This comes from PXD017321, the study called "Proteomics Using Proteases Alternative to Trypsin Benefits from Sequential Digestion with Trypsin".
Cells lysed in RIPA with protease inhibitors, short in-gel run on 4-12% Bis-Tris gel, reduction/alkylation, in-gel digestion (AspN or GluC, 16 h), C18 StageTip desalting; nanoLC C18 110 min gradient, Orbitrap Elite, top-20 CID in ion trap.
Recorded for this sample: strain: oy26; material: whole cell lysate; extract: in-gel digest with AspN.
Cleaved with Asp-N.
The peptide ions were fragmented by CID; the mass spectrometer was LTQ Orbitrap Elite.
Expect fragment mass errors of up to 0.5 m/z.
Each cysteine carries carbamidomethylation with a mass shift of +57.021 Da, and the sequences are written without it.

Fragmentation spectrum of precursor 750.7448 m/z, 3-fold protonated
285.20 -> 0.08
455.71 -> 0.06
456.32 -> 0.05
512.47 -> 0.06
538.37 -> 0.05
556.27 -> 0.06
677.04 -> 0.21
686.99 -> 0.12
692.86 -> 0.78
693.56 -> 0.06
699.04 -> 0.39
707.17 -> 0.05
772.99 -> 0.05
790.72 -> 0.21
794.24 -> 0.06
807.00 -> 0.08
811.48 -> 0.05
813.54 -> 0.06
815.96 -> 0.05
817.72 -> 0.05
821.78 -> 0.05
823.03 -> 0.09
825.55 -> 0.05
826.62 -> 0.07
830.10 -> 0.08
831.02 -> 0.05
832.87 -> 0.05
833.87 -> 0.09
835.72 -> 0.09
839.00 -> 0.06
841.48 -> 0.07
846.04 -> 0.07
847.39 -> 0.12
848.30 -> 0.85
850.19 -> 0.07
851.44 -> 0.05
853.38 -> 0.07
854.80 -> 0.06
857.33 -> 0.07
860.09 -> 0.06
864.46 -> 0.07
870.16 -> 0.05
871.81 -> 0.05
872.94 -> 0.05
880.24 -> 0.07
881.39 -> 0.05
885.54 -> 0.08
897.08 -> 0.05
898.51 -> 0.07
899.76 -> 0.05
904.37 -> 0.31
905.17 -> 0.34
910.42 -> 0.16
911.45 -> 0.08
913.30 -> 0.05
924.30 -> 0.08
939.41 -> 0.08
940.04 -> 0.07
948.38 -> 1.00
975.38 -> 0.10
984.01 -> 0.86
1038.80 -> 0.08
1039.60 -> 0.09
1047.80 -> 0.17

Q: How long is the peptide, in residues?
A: Residue count: 20.

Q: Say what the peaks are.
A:
mz,ion
813.54,y6
910.42,y7
677.04,y11^2+
790.72,y13^2+
848.30,y14^2+
904.37,y15^2+
948.38,y16^2+
984.01,y17^2+
1047.80,y18^2+
699.04,y18^3+
285.20,b3
556.27,b6
898.51,b9
1038.80,y18-H2O^2+
538.37,b6-H2O
939.41,y16-H2O^2+ or y16-NH3^2+
911.45,y7 isotope

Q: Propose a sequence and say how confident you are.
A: GVQASLDNLSLEIPFIQHRL
How sure: very high, 99%

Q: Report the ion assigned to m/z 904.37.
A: Identity of m/z 904.37: y15^2+ - the last 15 residues (LDNLSLEIPFIQHRL), charge 2+.

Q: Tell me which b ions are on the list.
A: b3, b6 and b9.

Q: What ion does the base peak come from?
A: The signal at m/z 948.38 corresponds to y16^2+, namely the last 16 residues (SLDNLSLEIPFIQHRL), charge 2+.